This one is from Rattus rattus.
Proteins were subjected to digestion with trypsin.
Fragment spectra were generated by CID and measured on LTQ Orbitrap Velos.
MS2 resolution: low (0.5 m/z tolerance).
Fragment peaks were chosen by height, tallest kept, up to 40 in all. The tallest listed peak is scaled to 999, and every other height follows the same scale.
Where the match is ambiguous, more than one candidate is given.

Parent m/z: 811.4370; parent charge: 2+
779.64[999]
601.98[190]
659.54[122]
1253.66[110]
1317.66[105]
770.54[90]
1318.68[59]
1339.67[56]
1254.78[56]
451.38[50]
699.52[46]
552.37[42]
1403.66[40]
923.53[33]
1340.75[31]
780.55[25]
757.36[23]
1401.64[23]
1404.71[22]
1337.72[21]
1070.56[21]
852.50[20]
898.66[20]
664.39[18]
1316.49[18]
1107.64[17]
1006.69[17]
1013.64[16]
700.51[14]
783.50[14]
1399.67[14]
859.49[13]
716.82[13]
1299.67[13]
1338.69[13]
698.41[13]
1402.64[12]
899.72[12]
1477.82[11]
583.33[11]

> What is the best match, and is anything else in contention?
(+42.01)-M(+15.99)DDK(+304.21)AFTK(+304.21)
Probability: 99%

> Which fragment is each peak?
- y_1, 451.38
- y_2, 552.37
- y_5^2+, 601.98
- y_6^2+, 659.54
- y_3, 699.52
- y_3 M+1, 700.51
- y_4, 770.54
- b_4, 852.50
- b_5, 923.53
- b_6, 1070.56
- y_6, 1317.66
- y_6 M+1, 1318.68

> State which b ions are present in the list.
b4, b5 and b6.

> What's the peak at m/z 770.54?
It is y_4 at m/z 770.54: the last 4 residues (AFTK), charge 1+.

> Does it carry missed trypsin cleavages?
1 left uncut: after K4.